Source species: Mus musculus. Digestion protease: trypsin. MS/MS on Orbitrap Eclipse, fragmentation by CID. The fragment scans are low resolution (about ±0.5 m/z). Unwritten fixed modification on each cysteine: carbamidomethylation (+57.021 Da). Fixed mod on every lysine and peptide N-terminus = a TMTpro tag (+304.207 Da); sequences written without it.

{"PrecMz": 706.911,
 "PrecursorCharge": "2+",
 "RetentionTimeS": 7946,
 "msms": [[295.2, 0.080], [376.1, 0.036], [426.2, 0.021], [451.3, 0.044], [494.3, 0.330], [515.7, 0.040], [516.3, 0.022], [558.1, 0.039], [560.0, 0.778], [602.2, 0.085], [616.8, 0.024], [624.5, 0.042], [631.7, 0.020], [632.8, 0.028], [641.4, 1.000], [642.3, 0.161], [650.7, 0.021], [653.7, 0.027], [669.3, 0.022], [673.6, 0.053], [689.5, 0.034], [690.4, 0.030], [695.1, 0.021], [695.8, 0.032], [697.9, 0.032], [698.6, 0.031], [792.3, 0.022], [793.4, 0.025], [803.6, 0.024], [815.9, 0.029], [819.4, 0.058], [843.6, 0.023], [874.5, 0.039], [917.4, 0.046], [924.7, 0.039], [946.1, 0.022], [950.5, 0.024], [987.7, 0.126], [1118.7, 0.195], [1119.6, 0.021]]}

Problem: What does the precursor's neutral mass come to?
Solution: Multiplying (m/z − 1.00728) by 2 gives a neutral mass of 1411.807 Da.

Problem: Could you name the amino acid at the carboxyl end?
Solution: L/I = leucine or isoleucine.

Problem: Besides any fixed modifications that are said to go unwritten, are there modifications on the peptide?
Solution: No, nothing to report.

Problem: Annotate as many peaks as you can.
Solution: 295.2 [y2], 376.1 [b1], 426.2 [y3], 602.2 [b3], 673.6 [b4], 697.9 [precursor-H2O++], 793.4 [y7-H2O], 874.5 [b6], 924.7 [y8], 987.7 [b7], 1118.7 [b8], 1119.6 [b8 M+1]

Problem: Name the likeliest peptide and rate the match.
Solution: AIIASNIMYI
Probability: 0.99
Other candidates: nothing close

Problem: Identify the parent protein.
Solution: Exportin-1 (Xpo1, Q6P5F9), residues 538 to 547.

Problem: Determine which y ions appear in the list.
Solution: y2, y3 and y8.

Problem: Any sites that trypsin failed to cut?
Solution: Missed sites: 0.

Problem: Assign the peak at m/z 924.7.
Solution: The ion y8 accounts for m/z 924.7: the last 8 residues (IASNIMYI), charge 1+.